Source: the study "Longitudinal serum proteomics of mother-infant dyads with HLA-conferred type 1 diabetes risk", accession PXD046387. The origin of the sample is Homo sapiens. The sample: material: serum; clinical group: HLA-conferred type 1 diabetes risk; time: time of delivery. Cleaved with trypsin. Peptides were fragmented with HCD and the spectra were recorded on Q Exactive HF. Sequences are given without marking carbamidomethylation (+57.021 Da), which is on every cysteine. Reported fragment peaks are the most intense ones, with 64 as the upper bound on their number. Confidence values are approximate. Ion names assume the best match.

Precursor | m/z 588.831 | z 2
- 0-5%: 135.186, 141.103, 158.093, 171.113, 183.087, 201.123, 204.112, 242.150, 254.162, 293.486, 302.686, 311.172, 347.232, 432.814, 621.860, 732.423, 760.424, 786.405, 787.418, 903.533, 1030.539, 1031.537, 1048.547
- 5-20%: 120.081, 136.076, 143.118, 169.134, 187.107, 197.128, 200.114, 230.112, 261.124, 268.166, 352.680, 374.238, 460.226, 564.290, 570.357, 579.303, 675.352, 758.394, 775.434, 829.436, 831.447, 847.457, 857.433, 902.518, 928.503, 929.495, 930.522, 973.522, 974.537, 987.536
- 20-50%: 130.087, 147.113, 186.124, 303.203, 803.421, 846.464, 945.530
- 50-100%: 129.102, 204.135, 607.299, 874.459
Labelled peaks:
120.081	imm F
129.102	y1-H2O
130.087	y1-NH3
136.076	imm Y
143.118	internal VA-CO
147.113	y1
169.134	internal PV-CO
171.113	internal VA
186.124	y2-H2O
187.107	y2-NH3
197.128	internal PV
200.114	b1
204.135	y2
261.124	internal PY
268.166	internal PVA
303.203	y3
352.680	b5++
374.238	y4
460.226	b3
570.357	y6
579.303	a4
607.299	b4
675.352	internal PYFPVA
803.421	b6
846.464	a7
857.433	b7-NH3
874.459	b7
945.530	a8
973.522	b8
1030.539	b9
1031.537	b9 isotope
Proposed peptides:
1. [Carbamyl]-RPYFPVAVGK	0.85
Mods: carbamylation on the N-terminus
Elemental formula: C56H85N15O13
Calculated monoisotopic mass: 1175.6451 Da
Share of listed intensity explained: 75%
Backbone bonds with an ion: 8 of 9
Neutral mass: 1175.647 Da
Order taken from the database: P2-Y3